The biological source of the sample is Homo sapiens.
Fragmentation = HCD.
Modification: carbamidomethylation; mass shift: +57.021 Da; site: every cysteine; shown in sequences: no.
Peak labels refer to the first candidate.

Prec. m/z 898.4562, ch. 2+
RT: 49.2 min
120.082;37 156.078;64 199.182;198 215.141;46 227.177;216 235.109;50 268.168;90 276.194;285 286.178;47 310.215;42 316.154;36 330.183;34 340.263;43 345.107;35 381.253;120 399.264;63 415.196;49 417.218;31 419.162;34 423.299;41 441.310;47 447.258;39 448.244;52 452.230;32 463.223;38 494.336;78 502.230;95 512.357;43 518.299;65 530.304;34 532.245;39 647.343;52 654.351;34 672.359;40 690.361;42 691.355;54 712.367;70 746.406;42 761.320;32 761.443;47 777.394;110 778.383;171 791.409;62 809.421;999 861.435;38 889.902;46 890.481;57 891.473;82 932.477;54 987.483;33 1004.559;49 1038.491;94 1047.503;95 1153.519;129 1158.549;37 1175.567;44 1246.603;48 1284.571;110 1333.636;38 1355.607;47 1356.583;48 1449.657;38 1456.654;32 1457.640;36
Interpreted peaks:
* 156.078 = y1+ +H
* 415.196 = y4+ +GTT
* 502.230 = y5+ +S
* 712.367 = y7+ +PL
* 809.421 = y8+ +P
* 1038.491 = y11+ +GGD
* 1153.519 = y12+ +D
* 1284.571 = y13+ +M
* 1355.607 = y14+ +A
* 1456.654 = y15+ +T
* 227.177 = b2+ +LI
* 340.263 = b3+ +L
* 441.310 = b4+ +T
* 987.483 = b10+
* 791.409 = y8-H2O+
* 423.299 = b4-H2O+
* 494.336 = b5-H2O+
* 199.182 = a2+
* 215.141 = internal LT
* 268.168 = internal LTA-H2O
* 286.178 = internal LTA
* 345.107 = internal DGGD
* 399.264 = internal ILTA
* 417.218 = internal LTAM
* 419.162 = internal TAMD
Candidates: {"LILTAMDGGDPPLSGTTH": 0.99}
Share of listed intensity explained: 55%
Cleavages seen: 11 of 17
From protein: Protocadherin gamma-B1 (PCDHGB1, Q9Y5G3)
Precursor neutral mass: 1794.898 Da
Stretches of unproven order: G8-D10, P12-L13, G15-T17
Further peaks fit a co-eluting peptide: FSLDSAQDADVEGNSLK (2+), giving b2+ 235.109, b4+ 463.223, y5+ 518.299, y6+ 647.343, y7+ 746.406, y8+ 861.435, y9+ 932.477, y10+ 1047.503, y11+ 1175.567, y12+ 1246.603, y13+ 1333.636